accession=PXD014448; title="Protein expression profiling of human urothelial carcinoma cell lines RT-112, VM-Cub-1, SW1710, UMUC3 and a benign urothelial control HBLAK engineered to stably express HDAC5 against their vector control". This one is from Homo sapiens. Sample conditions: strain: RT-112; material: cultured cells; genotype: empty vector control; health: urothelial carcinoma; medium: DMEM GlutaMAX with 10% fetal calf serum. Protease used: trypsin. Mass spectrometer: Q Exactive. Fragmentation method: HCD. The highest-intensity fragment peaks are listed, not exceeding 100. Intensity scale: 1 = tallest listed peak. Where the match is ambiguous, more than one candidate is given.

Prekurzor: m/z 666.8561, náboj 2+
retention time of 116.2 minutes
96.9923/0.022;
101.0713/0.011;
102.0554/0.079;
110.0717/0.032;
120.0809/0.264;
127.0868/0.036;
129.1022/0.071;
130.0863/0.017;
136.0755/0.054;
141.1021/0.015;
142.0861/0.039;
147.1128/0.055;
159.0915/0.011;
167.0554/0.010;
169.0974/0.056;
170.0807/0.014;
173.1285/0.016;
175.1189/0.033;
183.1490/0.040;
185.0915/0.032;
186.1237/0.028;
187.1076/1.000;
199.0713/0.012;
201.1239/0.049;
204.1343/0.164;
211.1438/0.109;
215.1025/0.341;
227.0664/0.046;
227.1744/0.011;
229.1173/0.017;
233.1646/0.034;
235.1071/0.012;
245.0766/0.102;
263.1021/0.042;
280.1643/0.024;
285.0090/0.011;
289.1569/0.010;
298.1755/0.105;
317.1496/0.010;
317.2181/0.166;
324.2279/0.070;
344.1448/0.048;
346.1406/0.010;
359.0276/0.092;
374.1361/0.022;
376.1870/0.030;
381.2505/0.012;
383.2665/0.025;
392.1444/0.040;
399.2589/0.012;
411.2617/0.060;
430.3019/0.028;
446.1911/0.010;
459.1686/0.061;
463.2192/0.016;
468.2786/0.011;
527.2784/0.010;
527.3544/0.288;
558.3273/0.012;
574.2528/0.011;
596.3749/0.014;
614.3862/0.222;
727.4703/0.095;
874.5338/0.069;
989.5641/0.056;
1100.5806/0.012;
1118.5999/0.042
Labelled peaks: 102.0554 immonium E; 120.0809 immonium F; 129.1022 y1-H2O; 130.0863 y1-NH3; 147.1128 y1; 173.1285 LS-CO internal; 183.1490 PL-CO internal; 185.0915 SP internal; 186.1237 y2-H2O; 187.1076 a2; 201.1239 LS internal; 204.1343 y2; 211.1438 PL internal; 215.1025 b2; 227.0664 ED-H2O internal; 227.1744 LL internal; 229.1173 VE internal; 235.1071 DF-CO internal; 245.0766 ED internal; 263.1021 DF internal; 280.1643 LSP-H2O internal; 298.1755 LSP internal; 317.2181 y3; 324.2279 PLL internal; 344.1448 b3; 374.1361 EDF-H2O internal; 376.1870 DFL internal; 381.2505 PLLG internal; 392.1444 EDF internal; 411.2617 LSPL internal; 430.3019 y4; 459.1686 b4; 463.2192 DFLS internal; 527.3544 y5; 596.3749 y6-H2O; 614.3862 y6; 727.4703 y7; 874.5338 y8; 989.5641 y9; 1118.5999 y10
Call: DVEDFLSPLLGK
Est. probability: 0.99
Bond coverage: 10 of 11 | Organism: Homo sapiens